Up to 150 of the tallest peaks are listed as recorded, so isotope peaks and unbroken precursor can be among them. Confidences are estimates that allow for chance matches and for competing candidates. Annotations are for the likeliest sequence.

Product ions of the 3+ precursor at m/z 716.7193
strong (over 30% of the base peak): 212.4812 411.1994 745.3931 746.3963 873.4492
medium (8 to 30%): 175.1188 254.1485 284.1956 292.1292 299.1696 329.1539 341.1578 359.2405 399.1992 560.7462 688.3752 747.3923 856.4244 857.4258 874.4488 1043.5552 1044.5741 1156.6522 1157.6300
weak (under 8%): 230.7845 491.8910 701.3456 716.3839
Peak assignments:
873.45 y8
745.39 y7
746.40 y7 M+1
1043.56 y9
874.45 y8 M+1
856.42 y8-NH3
175.12 y1
688.38 y6
1156.65 y10
292.13 int YQ
857.43 y8-NH3 M+1
284.20 int LK[Acetyl]
359.24 y3
299.17 int K[Acetyl]Q
What it could be: {"GTYQGLTATVLK[Acetyl]QGSNQAIR": "90%"}
Mods: acetylation on K12
Chemical formula: C92H154N28O31
Theoretical neutral mass: 2147.1335 Da
Precursor mass error: +1.2 ppm
Explained intensity: 64%
Cleavages seen: 7 of 19
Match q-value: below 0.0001
From protein: Tricarboxylate transport protein, mitochondrial (SLC25A1, P53007)
Position in protein: 179-198
Neutral mass: 2147.136 Da

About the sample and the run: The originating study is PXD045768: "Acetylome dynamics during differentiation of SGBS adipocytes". The sample derives from Homo sapiens. Recorded for this sample: strain: SGBS; material: differentiating adipocytes (cells); treatment: adipogenic differentiation; extract: acetyl-lysine immunoaffinity enriched peptides. Enzymatic digestion was performed using trypsin. The mass spectrometer was Q Exactive HF.